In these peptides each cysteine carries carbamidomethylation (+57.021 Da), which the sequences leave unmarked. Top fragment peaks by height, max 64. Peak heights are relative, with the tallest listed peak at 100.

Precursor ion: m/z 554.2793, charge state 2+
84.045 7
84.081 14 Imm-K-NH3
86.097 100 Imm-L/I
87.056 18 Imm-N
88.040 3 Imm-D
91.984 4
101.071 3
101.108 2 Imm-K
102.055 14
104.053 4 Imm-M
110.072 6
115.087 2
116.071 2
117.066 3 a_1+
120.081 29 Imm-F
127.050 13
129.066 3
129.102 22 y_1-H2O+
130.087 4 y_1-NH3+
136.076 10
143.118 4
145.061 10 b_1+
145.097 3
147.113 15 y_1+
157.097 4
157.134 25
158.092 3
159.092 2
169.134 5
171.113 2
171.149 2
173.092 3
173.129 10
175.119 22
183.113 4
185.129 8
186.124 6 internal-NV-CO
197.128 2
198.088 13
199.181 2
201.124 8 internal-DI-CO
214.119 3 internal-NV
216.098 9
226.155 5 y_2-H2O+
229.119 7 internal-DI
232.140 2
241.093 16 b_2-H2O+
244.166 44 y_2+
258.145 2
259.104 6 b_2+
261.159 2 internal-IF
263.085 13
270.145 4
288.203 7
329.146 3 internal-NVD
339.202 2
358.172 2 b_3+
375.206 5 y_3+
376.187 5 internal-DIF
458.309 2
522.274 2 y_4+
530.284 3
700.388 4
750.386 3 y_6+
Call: (+43.01)-TNVDIFMPK [90%]
Error: +0.9 ppm
Explained intensity: 60%
Order taken from the database: D4-I5

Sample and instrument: The proteins had been digested by trypsin. The instrument was Q Exactive, and the fragmentation method was HCD.